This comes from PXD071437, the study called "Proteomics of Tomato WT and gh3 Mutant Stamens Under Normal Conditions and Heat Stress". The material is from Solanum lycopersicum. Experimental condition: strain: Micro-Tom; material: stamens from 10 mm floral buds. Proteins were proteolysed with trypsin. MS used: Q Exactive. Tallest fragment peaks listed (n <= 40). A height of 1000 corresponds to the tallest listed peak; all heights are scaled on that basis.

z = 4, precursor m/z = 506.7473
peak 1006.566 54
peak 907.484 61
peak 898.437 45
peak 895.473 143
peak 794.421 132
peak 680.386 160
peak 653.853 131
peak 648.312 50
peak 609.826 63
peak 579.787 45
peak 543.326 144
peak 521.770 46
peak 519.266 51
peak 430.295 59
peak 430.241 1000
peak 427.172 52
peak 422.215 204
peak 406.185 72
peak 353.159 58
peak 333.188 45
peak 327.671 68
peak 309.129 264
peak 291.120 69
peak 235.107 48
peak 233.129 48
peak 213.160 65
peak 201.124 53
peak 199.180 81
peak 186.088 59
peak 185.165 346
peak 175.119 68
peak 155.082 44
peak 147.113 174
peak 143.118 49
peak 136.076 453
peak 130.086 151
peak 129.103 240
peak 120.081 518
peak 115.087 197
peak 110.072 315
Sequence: GNHLPYGQDFTNHIPTGR (99%)
Modifications: none | Matched intensity: 63% | Backbone bonds with an ion: 11 of 17 | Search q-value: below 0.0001 | Order not shown by the fragments: G1-H3, Y6-D9, T16-G17
Peak labels:
175.119  y1
333.188  y3
430.241  y4
543.326  y5
680.386  y6
794.421  y7
895.473  y8
521.770  y9++
309.129  b3
422.215  b4
519.266  b5
291.120  b3-H2O
186.088  int. GQ
353.159  int. TNH
110.072  imm H
120.081  imm F
136.076  imm Y